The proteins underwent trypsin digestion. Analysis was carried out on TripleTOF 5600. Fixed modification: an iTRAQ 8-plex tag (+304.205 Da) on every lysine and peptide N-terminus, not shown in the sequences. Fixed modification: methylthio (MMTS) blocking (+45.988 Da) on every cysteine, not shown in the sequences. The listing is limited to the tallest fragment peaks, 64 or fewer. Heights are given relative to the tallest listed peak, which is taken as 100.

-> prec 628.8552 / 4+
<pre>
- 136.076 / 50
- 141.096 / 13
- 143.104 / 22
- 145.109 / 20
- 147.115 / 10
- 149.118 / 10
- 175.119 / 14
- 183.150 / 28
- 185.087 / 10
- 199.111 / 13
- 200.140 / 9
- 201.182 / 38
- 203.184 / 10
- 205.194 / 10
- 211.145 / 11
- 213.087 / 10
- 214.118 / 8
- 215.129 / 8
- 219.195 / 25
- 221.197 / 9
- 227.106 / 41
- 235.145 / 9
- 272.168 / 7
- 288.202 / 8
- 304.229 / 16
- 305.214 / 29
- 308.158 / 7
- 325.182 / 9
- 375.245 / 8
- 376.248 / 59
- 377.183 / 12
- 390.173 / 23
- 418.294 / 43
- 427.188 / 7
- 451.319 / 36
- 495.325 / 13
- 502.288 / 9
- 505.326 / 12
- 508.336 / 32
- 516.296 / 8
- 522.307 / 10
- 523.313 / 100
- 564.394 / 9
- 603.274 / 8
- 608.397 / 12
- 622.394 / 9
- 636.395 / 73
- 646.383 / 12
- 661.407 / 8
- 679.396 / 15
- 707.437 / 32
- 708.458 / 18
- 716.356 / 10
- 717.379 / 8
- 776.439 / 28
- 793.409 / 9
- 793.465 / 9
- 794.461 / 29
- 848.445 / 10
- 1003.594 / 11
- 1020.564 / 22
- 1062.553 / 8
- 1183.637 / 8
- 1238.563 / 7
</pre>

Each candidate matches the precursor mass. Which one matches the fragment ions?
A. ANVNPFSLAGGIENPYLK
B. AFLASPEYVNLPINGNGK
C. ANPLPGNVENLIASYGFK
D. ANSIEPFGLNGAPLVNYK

Answer: B, AFLASPEYVNLPINGNGK. Matched fragment ions of the b and y series: 3 for A, 13 for B, 2 for C and 2 for D.

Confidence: 99%
Peak identities: 451.32 -> y1 | 508.34 -> y2 | 622.39 -> y3 | 679.40 -> y4 | 1003.59 -> y7 | 502.29 -> y7(2+) | 376.25 -> b1 | 523.31 -> b2 | 636.40 -> b3 | 707.44 -> b4 | 794.46 -> b5 | 1020.56 -> b7 | 1183.64 -> b8 | 495.33 -> a2 | 608.40 -> a3 | 214.12 -> int. VN | 603.27 -> int. PEYVN | 716.36 -> int. PEYVNL | 136.08 -> imm Y